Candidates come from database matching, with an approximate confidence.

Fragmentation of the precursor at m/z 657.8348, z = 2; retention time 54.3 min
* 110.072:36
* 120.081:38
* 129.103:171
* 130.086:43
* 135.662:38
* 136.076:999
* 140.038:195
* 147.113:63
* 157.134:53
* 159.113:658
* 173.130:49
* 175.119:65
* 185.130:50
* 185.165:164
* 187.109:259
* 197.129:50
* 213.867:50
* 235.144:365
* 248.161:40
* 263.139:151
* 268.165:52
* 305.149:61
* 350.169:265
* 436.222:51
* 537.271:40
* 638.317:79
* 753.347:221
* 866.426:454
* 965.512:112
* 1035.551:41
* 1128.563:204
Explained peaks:
y1 +K: 147.113
y2 +T: 248.161
y4 +GM: 436.222
y5 +T: 537.271
y6 +T: 638.317
y7 +D: 753.347
y8 +L: 866.426
y9 +V: 965.512
y10 +Y: 1128.563
b2 +SV: 187.109
b3 +Y: 350.169
y1-18: 129.103
y1-17: 130.086
a2: 159.113
internal VY-28: 235.144
internal VY: 263.139
imm(Y): 136.076
Putative peptide: SVYVLDTTGMTK, probability 99%
Monoisotopic mass: 1313.6537 Da; Error: +1.0 ppm; Explained intensity: 82%; Bond coverage: 9 of 11; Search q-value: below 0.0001; Residues whose order the peaks leave open: S1-V2, G9-M10

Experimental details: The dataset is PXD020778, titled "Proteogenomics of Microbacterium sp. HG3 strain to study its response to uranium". The sample is from Microbacterium sp. Conditions of this sample: strain: HG3. enzyme=trypsin. Instrument | Q Exactive HF.